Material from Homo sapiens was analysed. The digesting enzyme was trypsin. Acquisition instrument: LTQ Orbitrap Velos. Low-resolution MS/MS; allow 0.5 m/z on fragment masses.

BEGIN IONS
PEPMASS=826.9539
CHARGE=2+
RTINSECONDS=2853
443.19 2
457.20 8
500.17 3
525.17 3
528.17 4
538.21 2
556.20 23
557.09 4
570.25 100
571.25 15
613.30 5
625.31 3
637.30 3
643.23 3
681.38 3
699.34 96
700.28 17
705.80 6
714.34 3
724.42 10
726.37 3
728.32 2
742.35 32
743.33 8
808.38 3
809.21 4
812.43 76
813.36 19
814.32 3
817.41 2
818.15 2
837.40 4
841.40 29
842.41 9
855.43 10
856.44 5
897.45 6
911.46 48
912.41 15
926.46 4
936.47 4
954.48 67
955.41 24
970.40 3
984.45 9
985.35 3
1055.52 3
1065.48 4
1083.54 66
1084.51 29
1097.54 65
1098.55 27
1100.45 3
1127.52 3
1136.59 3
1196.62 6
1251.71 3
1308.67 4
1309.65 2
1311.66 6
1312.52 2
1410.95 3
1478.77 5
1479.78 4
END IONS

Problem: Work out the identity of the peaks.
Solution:
570.25: y5
699.34: y6
812.43: y7
954.48: b8
1083.54: b9
1097.54: y9
911.46: y8
742.35: b6
841.40: b7
1084.51: b9 isotope
1098.55: y9 isotope
955.41: b8 isotope
556.20: b5
813.36: y7 isotope
700.28: y6 isotope
912.41: y8 isotope
571.25: y5 isotope
724.42: b6-18
842.41: b7 isotope
457.20: b4
743.33: b6 isotope
1311.66: y11
1196.62: y10
705.80: y12^2
1478.77: b13
1308.67: b11
557.09: b5 isotope
1479.78: b13 isotope
936.47: b8-18
926.46: a8
528.17: a5
1065.48: b9-18
1055.52: a9
681.38: y6-18
714.34: a6
1309.65: b11 isotope
538.21: b5-18
1312.52: y11 isotope

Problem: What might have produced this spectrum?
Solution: LEVDVWVIEPQGLR (confidence 99%)

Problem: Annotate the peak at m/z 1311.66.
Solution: It is y11 at m/z 1311.66: the last 11 residues (DVWVIEPQGLR), charge 1+.